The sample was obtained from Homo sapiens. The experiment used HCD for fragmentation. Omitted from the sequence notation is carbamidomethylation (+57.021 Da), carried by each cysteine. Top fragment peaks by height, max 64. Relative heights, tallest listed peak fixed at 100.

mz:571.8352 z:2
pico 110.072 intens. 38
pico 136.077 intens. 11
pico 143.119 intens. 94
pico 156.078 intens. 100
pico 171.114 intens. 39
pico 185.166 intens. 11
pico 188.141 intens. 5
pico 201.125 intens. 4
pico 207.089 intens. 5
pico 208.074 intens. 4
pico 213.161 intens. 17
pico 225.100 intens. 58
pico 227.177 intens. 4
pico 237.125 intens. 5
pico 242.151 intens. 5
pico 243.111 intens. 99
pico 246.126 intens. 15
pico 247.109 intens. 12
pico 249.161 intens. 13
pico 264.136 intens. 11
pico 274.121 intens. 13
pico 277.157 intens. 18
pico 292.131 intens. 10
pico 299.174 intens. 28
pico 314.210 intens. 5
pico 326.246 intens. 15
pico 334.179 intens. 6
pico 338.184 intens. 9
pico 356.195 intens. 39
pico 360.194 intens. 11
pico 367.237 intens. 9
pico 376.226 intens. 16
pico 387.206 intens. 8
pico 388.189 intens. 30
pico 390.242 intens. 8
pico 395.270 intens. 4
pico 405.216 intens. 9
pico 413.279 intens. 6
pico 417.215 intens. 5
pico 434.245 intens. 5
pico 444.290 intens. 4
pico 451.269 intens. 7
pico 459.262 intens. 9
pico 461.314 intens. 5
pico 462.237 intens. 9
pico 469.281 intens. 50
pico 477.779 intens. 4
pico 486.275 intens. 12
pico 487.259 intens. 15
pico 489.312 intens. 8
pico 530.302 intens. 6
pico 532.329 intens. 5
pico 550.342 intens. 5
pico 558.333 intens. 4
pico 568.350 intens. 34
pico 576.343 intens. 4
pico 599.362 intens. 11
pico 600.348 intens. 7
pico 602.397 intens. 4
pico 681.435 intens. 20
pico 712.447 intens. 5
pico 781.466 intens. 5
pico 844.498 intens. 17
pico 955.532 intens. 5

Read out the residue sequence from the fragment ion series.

From precursor m/z 571.8352 and charge 2+, the neutral mass comes to 1141.656 Da.

From the C-terminus, the y series, with water plus one proton (19.018) as its origin:
y1 156.078: +137.060 = H
y2 243.111: +87.033 = S
y3 356.195: +113.084 = L/I
y4 469.281: +113.086 = L/I
y5 568.350: +99.069 = V
y6 681.435: +113.085 = L/I
y7 844.498: +163.063 = Y
From the final y ion to the whole peptide (MH+): 298.17 = an open gap

Here is the b series, read from the N-terminus and starting from a proton (1.007):
b2 171.114: +170.107 = a gap that could be A + V, or G + L/I
b3 299.174: +128.060 = Q
b4 462.237: +163.063 = Y

From these steps alone: <gap 170.107>QYLVLLSH. Read L as L or I.

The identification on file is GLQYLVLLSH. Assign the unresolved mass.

170.107: GL, 170.106 by calculation
The whole peptide comes to 1141.650 Da, against 1141.656 measured.

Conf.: 0.99
Assignments: imm(H) 110.072, imm(Y) 136.077, a2 143.119, y1 156.078, b2 171.114, LV-CO internal 185.166, LS internal 201.125, LV internal 213.161, y2-H2O 225.100, LL internal 227.177, LQ internal 242.151, y2 243.111, YL-CO internal 249.161, QY-CO internal 264.136, YL internal 277.157, QY internal 292.131, b3 299.174, LLS internal 314.210, LVL internal 326.246, y3-H2O 338.184, y3 356.195, YLV internal 376.226, LQY internal 405.216, VLLS internal 413.279, a4 434.245, y4-H2O 451.269, b4 462.237, y4 469.281, y8-H2O++ 477.779, YLVL internal 489.312, y5-H2O 550.342, y5 568.350, y6 681.435, y7 844.498, y8-NH3 955.532